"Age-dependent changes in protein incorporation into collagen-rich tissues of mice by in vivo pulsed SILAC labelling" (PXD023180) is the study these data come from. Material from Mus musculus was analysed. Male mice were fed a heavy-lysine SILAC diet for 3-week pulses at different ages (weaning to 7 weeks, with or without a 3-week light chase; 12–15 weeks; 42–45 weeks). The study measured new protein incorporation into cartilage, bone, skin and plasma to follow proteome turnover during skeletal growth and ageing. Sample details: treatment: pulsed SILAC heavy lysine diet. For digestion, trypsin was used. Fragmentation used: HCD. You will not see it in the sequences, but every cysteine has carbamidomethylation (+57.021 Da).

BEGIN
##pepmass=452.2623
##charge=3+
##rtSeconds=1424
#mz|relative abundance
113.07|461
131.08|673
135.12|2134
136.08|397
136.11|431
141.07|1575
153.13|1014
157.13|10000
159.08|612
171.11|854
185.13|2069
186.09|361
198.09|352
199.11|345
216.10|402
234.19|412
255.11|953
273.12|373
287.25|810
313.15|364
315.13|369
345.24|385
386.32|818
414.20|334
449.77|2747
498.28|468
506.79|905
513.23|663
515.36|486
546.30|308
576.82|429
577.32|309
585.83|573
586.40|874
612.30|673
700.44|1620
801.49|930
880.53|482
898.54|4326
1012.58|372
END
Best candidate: ALGTNPTNAEVK(+6)K(+6), probability 99%
Molecular formula: C45[13C]12H99N17O20 | Calculated mass: 1353.7655 Da | Error: -0.3 ppm | Intensity explained: 96% | Bond coverage: 10 of 12 | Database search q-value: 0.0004 | Observed mass: 1353.765 Da
Interpreted peaks:
internal GT-CO	131.08
y1-H2O	135.12
y1-NH3	136.11
internal GT-H2O	141.07
y1	153.13
a2	157.13
internal GT	159.08
internal LG	171.11
b2	185.13
internal NA	186.09
internal TN-H2O	198.09
internal PT	199.11
internal TN	216.10
internal VK(+6)	234.19
internal GTN-H2O	255.11
internal GTN	273.12
y2	287.25
internal TNP	313.15
internal NAE	315.13
y3	386.32
internal TNPT	414.20
y8^2	449.77
y9-NH3^2	498.28
y9^2	506.79
internal PTNAE	513.23
y4	515.36
y11-H2O^2	576.82
y11-NH3^2	577.32
y11^2	585.83
y5	586.40
internal PTNAEV	612.30
y6	700.44
y7	801.49
y8-H2O	880.53
y8	898.54
y9	1012.58